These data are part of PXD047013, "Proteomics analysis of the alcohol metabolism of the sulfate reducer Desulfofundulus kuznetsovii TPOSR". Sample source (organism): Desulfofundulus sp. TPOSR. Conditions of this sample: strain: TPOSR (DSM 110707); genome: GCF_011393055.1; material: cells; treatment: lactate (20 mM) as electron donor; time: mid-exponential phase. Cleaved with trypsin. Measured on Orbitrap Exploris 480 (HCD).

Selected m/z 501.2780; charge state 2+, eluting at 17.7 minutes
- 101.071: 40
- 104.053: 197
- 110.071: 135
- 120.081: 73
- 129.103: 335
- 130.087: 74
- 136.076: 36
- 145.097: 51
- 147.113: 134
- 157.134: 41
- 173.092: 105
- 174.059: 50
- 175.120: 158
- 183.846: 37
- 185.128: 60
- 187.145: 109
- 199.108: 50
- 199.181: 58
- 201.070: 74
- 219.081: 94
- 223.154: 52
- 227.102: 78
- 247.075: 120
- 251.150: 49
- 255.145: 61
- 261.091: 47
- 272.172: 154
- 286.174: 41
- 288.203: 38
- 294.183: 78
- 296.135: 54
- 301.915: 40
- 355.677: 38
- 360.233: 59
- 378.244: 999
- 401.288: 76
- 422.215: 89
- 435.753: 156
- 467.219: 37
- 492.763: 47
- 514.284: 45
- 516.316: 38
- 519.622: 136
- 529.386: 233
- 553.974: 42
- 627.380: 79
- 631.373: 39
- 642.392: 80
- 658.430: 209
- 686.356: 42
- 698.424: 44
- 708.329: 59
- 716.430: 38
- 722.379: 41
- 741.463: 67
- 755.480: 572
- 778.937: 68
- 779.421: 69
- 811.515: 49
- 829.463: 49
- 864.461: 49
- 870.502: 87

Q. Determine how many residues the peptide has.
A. The peptide is 8 residues long.

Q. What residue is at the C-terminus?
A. It is arginine (R).

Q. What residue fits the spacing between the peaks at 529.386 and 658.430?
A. The difference is 129.044, which corresponds to glutamate (E), residue mass 129.043.

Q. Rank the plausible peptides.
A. MDPEKIIR (prob. 0.99)

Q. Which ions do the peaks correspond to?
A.
mz,ion
175.120,y1
288.203,y2
401.288,y3
529.386,y4
658.430,y5
755.480,y6
378.244,y6(2+)
870.502,y7
435.753,y7(2+)
247.075,b2
219.081,a2
492.763,parent-17(2+)
199.108,internal PE-28
227.102,internal PE
104.053,Imm-M

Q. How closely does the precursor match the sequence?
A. The deviation from the calculated m/z of 501.2761 is +3.9 ppm.